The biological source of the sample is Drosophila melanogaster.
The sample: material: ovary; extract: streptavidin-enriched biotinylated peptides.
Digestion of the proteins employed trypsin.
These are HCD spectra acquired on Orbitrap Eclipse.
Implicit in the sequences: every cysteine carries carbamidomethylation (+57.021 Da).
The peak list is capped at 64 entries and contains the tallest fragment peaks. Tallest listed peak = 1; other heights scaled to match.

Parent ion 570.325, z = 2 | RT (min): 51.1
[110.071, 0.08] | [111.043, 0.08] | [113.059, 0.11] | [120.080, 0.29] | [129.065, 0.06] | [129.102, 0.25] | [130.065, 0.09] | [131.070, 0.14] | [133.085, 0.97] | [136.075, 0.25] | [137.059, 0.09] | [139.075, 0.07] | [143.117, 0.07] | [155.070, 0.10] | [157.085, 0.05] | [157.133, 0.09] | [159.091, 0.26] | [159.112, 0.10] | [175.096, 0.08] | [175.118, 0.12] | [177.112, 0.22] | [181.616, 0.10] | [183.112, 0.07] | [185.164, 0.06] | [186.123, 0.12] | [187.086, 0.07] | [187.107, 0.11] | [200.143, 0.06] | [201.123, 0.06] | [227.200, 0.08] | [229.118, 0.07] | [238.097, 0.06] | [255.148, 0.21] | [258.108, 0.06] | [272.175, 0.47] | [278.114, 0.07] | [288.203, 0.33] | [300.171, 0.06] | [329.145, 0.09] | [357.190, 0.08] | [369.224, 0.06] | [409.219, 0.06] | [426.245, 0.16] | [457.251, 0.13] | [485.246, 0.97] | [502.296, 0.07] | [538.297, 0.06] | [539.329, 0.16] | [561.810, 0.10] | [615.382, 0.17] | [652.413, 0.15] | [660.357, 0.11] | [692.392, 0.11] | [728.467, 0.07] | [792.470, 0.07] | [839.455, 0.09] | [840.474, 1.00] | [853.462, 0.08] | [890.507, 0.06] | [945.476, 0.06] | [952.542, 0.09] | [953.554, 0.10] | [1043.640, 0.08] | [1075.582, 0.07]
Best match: WIGMIIGPPR, probability 99%
Molecular formula: C54H86N14O11S | Calculated mass: 1138.6321 Da | Explained intensity: 26% | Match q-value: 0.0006 | From protein: GEO06356p1 (Uev1A, Q9VRL1) | Protein positions: 48-57 | Measured neutral mass: 1138.635 Da | Peptide ends: one end was not made by the enzyme | Stretches of unproven order: none
Interpreted peaks: 175.118 = y1, 369.224 = y3, 426.245 = y4, 539.329 = y5, 652.413 = y6, 840.474 = y8, 953.554 = y9, 300.171 = b2, 357.190 = b3, 255.148 = y2-NH3, 409.219 = y4-NH3, 561.810 = prec-NH3^2, 159.091 = Imm-W